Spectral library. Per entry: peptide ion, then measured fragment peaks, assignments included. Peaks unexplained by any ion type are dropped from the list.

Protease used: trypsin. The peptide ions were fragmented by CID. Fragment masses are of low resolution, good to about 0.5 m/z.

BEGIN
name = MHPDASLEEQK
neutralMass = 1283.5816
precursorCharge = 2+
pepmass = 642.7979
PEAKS
252.1 : 6 = b2-NH3
269.1 : 30 = b2
508.9 : 5 = y9(2+)
568.4 : 4 = y10-H2O(2+)
804.5 : 4 = y7
805.5 : 1 = y7 iso1
881.3 : 2 = b8
919.5 : 2 = y8
1010.4 : 2 = b9
1016.5 : 100 = y9
1017.5 : 39 = y9 iso1
END
Certainty: 0.99

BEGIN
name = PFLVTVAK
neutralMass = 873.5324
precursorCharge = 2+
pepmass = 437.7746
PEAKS
147.1 : 2 = y1
217.2 : 28 = a2
218.2 : 6 = y2
245.1 : 24 = b2
358.3 : 12 = b3
359.3 : 3 = b3 iso1
457.4 : 3 = b4
517.4 : 28 = y5
518.3 : 7 = y5 iso1
540.3 : 3 = b5-H2O
541.5 : 1 = b5-H2O iso1
630.4 : 100 = y6
631.5 : 29 = y6 iso1
639.4 : 2 = b6-H2O
657.5 : 2 = b6
710.5 : 2 = b7-H2O
711.5 : 1 = b7-H2O iso1
777.5 : 28 = y7
778.5 : 9 = y7 iso1
END
Certainty: 0.98